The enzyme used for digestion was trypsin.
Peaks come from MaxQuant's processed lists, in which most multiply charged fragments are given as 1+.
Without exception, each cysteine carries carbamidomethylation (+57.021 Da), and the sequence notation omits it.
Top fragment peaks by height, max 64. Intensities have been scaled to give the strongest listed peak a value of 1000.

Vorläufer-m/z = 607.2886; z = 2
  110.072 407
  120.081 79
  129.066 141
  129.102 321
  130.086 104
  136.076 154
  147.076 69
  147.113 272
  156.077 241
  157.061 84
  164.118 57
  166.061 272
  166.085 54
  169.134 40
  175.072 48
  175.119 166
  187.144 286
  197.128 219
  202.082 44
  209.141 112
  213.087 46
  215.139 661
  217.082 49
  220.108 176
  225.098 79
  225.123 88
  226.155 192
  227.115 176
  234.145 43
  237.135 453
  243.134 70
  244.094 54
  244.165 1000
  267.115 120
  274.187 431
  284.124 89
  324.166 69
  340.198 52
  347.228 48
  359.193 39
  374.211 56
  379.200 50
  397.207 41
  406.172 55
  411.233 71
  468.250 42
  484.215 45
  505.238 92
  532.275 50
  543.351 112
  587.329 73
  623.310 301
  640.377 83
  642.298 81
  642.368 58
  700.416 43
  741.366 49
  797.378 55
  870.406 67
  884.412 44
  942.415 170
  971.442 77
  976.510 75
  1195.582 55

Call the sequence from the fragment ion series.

Taking the precursor at m/z 607.2886 with its charge of 2+, we get a neutral mass of 1212.563 Da.

y ions in order from the C-terminus, measured from water plus a proton (19.018):
y1 156.077: +137.059 = H
y2 227.115: +71.038 = A
y3 340.198: +113.083 = L/I
y4 411.233: +71.035 = A
y6 623.310: +212.077 = a gap (could be D + P, in either order)
y8 797.378: +174.068 = perhaps S + S
y9 884.412: +87.034 = S
y10 971.442: +87.030 = S
Step from the last y ion to MH+: 242.13 = a gap (could be E + L/I, or K + N, in either order)

So far the sequence reads (242.13 Da)SS(174.068 Da)(212.077 Da)ALAH, with masses in place of the unread parts. Mass does not tell L from I, so L stands for either.

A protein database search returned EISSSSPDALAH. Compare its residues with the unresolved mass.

- EI: calculated 242.127, observed 242.13
- SS: calculated 174.064, observed 174.068
- PD: calculated 212.080, observed 212.077
The whole peptide comes to 1212.562 Da, against 1212.563 measured.

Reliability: probable, 90%
Other possibilities: EISSGGANYTSK - unlikely, 5%
Annotated peaks, assuming the first: 110.072 -> Imm-H; 156.077 -> y1; 215.139 -> a2; 225.123 -> b2-H2O; 227.115 -> y2; 243.134 -> b2; 284.124 -> int. PDA; 340.198 -> y3; 397.207 -> int. PDAL; 411.233 -> y4; 623.310 -> y6; 797.378 -> y8; 884.412 -> y9; 971.442 -> y10